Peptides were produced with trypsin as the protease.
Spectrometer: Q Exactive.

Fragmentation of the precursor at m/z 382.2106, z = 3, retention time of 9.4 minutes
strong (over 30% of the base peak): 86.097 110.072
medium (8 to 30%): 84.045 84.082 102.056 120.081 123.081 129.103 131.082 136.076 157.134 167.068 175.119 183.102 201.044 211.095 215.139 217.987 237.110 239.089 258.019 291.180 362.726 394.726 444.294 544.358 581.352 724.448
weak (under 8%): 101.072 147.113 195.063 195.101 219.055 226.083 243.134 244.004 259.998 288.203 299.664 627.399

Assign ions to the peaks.
147.11,y1 +K
544.36,y4 +QIR
394.73,y6²⁺ +PM[+15.9949]
243.13,b2 +LE
129.10,y1-H2O
724.45,y6-CH4SO
362.73,y6-CH4SO²⁺
215.14,a2
84.05,imm. E-H2O
84.08,imm. K-NH3
86.10,imm. L/I
101.07,imm. Q
102.06,imm. E

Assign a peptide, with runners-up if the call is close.
LENPM[+15.9949]QIRK
P(correct): 0.99

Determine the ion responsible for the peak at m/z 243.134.
The peak at m/z 243.134 is the ion b2, which here means the first 2 residues (LE), charge 1+.

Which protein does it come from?
Large ribosomal subunit protein uL29 (rpmC, A0A0K2GAK8), residues 39 to 47.

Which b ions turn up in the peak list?
b2.

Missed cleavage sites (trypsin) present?
Cleavage was missed after R8, for a total of 1.